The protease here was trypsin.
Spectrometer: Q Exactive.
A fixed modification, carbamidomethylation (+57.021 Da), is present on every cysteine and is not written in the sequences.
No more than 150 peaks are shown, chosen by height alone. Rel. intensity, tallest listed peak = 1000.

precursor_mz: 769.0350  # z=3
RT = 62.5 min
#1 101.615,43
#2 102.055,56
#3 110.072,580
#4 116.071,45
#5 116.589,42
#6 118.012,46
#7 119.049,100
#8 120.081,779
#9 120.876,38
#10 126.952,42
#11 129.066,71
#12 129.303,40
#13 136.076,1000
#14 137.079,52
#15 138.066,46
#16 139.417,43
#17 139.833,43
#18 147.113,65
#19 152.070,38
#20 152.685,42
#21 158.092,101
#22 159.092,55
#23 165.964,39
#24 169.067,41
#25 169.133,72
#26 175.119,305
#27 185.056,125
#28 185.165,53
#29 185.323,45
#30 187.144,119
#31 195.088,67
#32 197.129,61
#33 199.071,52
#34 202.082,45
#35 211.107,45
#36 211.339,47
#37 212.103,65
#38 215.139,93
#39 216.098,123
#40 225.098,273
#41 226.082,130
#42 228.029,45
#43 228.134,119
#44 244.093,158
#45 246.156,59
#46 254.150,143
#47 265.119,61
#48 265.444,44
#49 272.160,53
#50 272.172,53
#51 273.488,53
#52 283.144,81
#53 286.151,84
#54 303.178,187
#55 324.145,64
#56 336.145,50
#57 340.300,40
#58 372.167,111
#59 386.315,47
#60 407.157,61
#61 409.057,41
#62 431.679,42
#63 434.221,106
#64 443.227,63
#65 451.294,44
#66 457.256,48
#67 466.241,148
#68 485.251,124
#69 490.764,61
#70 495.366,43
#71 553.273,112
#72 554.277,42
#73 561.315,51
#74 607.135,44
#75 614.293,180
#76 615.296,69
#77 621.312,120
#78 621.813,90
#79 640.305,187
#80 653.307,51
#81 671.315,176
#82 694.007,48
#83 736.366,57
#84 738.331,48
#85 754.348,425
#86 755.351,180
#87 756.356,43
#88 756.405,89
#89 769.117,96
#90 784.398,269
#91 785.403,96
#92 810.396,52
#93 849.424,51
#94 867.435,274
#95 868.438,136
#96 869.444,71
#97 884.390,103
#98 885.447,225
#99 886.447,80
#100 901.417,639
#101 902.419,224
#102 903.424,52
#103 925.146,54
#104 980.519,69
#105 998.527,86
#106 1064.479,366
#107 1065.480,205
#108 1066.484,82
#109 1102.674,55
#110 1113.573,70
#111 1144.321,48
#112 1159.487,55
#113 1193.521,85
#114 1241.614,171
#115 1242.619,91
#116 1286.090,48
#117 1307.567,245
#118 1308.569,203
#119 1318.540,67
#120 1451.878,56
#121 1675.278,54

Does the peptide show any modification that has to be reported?
Negative.

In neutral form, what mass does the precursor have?
With 1.00728 as the proton mass, (m/z − 1.00728) × 3 = 2304.083 Da.

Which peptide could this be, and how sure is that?
1. HSFLEGLTINEYFNSSYGAR (95%)
2. HSFIEGLTINEYFNSSYGAR (5%)
The sequence fits with Ile and with Leu.

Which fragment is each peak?
175.119 y1, 246.156 y2, 303.178 y3, 466.241 y4, 553.273 y5, 640.305 y6, 754.348 y7, 901.417 y8, 1064.479 y9, 1193.521 y10, 1307.567 y11, 225.098 b2, 372.167 b3, 485.251 b4, 614.293 b5, 671.315 b6, 784.398 b7, 885.447 b8, 443.227 b8(2+), 998.527 b9, 1241.614 b11, 621.312 b11(2+), 158.092 y1-NH3, 286.151 y3-NH3, 884.390 y8-NH3, 653.307 b6-H2O, 867.435 b8-H2O, 434.221 b8-H2O(2+), 980.519 b9-H2O, 490.764 b9-H2O(2+), 457.256 a4, 756.405 a7, 129.066 GA internal, 187.144 LT-CO internal, 197.129 LT-H2O internal, 202.082 NS internal, 215.139 LT internal, 216.098 NE-CO internal, 226.082 NE-H2O internal, 228.134 IN internal, 244.093 NE internal, 254.150 GLT-H2O internal, 272.160 GLT internal, 407.157 NEY internal, 102.055 immonium E, 110.072 immonium H, 120.081 immonium F, 136.076 immonium Y, 137.079 immonium Y+i, 554.277 y5+i, 615.296 b5+i, 621.813 b11(2+)+i, 755.351 y7+i, 756.356 y7+2i, 785.403 b7+i, 868.438 b8-H2O+i, 869.444 b8-H2O+2i, 886.447 b8+i, 902.419 y8+i, 903.424 y8+2i, 1065.480 y9+i, 1066.484 y9+2i, 1242.619 b11+i, 1308.569 y11+i

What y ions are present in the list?
y1, y2, y3, y4, y5, y6, y7, y8, y9, y10 and y11.